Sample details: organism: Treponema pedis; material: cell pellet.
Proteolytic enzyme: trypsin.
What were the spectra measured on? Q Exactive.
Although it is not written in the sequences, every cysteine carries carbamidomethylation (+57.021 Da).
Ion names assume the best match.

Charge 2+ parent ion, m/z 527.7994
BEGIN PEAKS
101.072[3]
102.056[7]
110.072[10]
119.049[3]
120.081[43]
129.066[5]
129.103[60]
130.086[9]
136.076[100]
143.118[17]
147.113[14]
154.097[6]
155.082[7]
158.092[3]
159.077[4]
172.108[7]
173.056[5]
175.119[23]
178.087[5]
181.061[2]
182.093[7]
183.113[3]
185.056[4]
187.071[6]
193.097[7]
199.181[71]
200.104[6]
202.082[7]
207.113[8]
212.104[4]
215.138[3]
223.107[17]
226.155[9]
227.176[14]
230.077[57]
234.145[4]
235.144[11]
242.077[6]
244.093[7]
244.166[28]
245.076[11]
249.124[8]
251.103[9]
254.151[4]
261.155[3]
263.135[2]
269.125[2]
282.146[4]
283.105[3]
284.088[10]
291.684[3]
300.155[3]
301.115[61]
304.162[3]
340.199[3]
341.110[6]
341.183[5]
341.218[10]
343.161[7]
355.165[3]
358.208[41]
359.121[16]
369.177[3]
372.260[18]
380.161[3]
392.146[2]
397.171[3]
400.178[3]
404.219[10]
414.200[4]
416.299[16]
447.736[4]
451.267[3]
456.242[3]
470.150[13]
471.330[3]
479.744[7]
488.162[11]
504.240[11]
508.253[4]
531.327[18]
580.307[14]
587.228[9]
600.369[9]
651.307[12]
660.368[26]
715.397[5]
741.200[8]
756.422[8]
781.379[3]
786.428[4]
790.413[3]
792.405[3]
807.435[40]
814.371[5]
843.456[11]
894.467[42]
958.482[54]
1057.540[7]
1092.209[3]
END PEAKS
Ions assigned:
ion	m/z
y1 +K	147.113
y2 +N	261.155
y3 +P	358.208
y7	756.422
b2 +QA	200.104
y1-H2O	129.103
y1-NH3	130.086
y3-H2O	340.199
y3-NH3	341.183
b2-H2O	182.093
b3-NH3	282.146
b5-H2O	451.267
b6-H2O	580.307
a1	101.072
a2	172.108
Imm-E	102.056
Potential peptides:
* QAVGIEVPNK (90%)
Modifications: none
Elemental formula: C46H79N13O15
Mass error: +2.3 ppm
Protein match: SK/SpoIIIE family protein (TPE_0812, S5ZYV4)
Measured neutral mass: 1053.584 Da
Residues whose order the peaks leave open: Q1-A2, G4-V7
Probable second peptide in the scan: LINDAVNGADEVKPK, charge 3, m/z 528.29; its peaks: b2 227.176, y2 244.166, b3 341.218, y3 372.260, b4 456.242, y4 471.330, y5 600.369, y6 715.397, y8 843.456